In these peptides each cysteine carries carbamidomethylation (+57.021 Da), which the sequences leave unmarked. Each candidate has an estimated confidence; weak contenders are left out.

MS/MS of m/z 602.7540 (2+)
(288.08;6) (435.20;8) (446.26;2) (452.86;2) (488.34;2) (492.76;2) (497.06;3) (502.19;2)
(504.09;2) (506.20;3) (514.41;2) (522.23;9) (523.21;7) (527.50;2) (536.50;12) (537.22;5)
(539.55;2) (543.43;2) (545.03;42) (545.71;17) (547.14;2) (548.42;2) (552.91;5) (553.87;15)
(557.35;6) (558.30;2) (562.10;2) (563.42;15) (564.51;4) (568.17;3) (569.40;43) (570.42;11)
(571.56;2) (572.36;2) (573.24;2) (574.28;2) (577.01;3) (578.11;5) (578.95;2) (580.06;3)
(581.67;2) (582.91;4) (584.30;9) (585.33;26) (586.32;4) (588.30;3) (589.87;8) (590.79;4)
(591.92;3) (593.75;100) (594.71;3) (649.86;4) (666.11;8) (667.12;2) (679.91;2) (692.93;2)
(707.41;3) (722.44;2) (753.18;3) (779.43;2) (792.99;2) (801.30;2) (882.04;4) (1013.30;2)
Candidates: {"QSDS(ph)NASFLR": "likely", "QS(ph)DSNASFLR": "long shot"}
Annotated peaks, taking the likeliest candidate:
(288.08;6)(y2) (435.20;8)(y3) (446.26;2)(?) (452.86;2)(?) (488.34;2)(?) (492.76;2)(?) (497.06;3)(?) (502.19;2)(?)
(504.09;2)(?) (506.20;3)(?) (514.41;2)(?) (522.23;9)(y4) (523.21;7)(?) (527.50;2)(?) (536.50;12)(?) (537.22;5)(?)
(539.55;2)(?) (543.43;2)(?) (545.03;42)(?) (545.71;17)(?) (547.14;2)(?) (548.42;2)(?) (552.91;5)(?) (553.87;15)(p-H3PO4^2)
(557.35;6)(?) (558.30;2)(?) (562.10;2)(?) (563.42;15)(?) (564.51;4)(?) (568.17;3)(?) (569.40;43)(?) (570.42;11)(?)
(571.56;2)(?) (572.36;2)(?) (573.24;2)(?) (574.28;2)(?) (577.01;3)(?) (578.11;5)(?) (578.95;2)(?) (580.06;3)(?)
(581.67;2)(?) (582.91;4)(?) (584.30;9)(?) (585.33;26)(b6-H3PO4) (586.32;4)(b6-H3PO4 iso1) (588.30;3)(?) (589.87;8)(?) (590.79;4)(?)
(591.92;3)(?) (593.75;100)(p-H2O^2) (594.71;3)(?) (649.86;4)(?) (666.11;8)(b6-NH3) (667.12;2)(b6-NH3 iso1) (679.91;2)(?) (692.93;2)(?)
(707.41;3)(y6) (722.44;2)(?) (753.18;3)(b7-NH3) (779.43;2)(?) (792.99;2)(?) (801.30;2)(?) (882.04;4)(?) (1013.30;2)(b9-NH3)

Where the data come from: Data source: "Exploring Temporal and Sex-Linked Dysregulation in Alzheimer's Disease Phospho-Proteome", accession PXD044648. Material from Mus musculus was analysed. The sample: material: hippocampus; time: 9 months of age; extract: TiO2-enriched phosphopeptides. Enzymatic digestion was performed using trypsin. Acquired on LTQ Orbitrap Elite with CID. Fragments were measured at unit resolution, so match them within 0.5 m/z.